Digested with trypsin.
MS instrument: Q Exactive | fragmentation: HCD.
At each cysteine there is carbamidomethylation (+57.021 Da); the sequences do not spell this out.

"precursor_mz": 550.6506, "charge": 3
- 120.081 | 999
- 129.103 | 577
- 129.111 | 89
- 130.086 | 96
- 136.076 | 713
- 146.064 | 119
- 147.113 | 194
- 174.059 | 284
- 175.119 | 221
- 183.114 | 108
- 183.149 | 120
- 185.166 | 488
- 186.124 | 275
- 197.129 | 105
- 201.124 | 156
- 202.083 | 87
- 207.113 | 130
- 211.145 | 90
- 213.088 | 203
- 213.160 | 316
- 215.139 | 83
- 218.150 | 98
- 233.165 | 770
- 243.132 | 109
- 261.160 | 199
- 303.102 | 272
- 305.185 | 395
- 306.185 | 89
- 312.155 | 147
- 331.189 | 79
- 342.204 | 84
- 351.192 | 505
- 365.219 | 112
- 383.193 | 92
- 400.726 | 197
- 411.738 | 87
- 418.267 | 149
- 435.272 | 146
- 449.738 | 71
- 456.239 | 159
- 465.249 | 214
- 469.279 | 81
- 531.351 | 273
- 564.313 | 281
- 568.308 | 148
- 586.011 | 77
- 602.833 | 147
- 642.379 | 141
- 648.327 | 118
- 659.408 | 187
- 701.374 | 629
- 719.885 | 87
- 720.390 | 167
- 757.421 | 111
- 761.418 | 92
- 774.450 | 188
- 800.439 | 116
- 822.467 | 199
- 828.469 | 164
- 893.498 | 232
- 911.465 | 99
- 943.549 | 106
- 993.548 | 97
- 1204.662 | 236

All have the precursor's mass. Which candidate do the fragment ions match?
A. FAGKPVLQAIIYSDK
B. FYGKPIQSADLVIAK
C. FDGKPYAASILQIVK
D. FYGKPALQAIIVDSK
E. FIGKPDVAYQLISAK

Candidate E: FIGKPDVAYQLISAK. Number of matched b and y ions: 1 for A, 2 for B, 1 for C, 1 for D and 14 for E.

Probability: 99%
Fragment ions:
m/z 147.113: y1 +K
m/z 218.150: y2 +A
m/z 305.185: y3 +S
m/z 418.267: y4 +I
m/z 531.351: y5 +L
m/z 659.408: y6 +Q
m/z 822.467: y7 +Y
m/z 411.738: y7++
m/z 893.498: y8 +A
m/z 1204.662: y11 +PDV
m/z 602.833: y11++
m/z 261.160: b2 +FI
m/z 757.421: b7
m/z 828.469: b8 +A
m/z 129.103: y1-H2O
m/z 130.086: y1-NH3
m/z 201.124: y2-NH3
m/z 642.379: y6-NH3
m/z 233.165: a2
m/z 186.124: internal GK
m/z 213.088: internal PD
m/z 312.155: internal PDV
m/z 383.193: internal PDVA
m/z 120.081: imm(F)
m/z 136.076: imm(Y)